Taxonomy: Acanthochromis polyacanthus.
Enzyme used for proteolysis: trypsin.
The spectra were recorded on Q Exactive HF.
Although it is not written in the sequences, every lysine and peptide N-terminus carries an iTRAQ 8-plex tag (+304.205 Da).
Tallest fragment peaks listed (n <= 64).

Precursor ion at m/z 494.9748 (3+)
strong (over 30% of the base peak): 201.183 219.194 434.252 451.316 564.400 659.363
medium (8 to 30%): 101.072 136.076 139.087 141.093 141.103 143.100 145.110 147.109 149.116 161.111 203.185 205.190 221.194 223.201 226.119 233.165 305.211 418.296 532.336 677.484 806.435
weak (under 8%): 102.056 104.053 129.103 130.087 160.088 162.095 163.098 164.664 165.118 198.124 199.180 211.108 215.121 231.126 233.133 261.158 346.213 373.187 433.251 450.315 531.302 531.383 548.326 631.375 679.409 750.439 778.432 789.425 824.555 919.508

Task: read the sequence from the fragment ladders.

A precursor at m/z 494.9748 with charge 3+ means a neutral mass of 1481.903 Da.

y ladder, starting at 19.018 for water plus a proton, read from the C-terminus:
y1 451.316: +432.298 = K(+304.21)
y2 564.400: +113.084 = L/I
y3 677.484: +113.084 = L/I
y4 824.555: +147.071 = F
From the final y ion to the whole peptide (MH+): 658.35 = residues not identified by this step

b ladder, starting at 1.007 for a proton, read from the N-terminus:
b1 434.252: +433.245 = E with the terminal +304.21
b2 531.302: +97.050 = P
b3 659.363: +128.061 = Q
b4 806.435: +147.072 = F
b5 919.508: +113.073 = L/I
Delta (MH+ - H2O - last b): 545.39 = a gap that could be K(+304.21) + L/I

The sequence assigned to this spectrum is EPQFIIK, and its computed mass is 1481.907 Da. Caveat: nothing in these steps tells L from I.

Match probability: 99%
Marked peaks: 451.316 y(1); 564.400 y(2); 677.484 y(3); 824.555 y(4); 434.252 b(1); 531.302 b(2); 659.363 b(3); 806.435 b(4); 919.508 b(5); 631.375 a(3); 778.432 a(4); 198.124 int(PQ-CO); 226.119 int(PQ); 233.165 int(FI-CO); 261.158 int(FI); 373.187 int(PQF); 101.072 immonium Q; 102.056 immonium E; 305.211 cleaved tag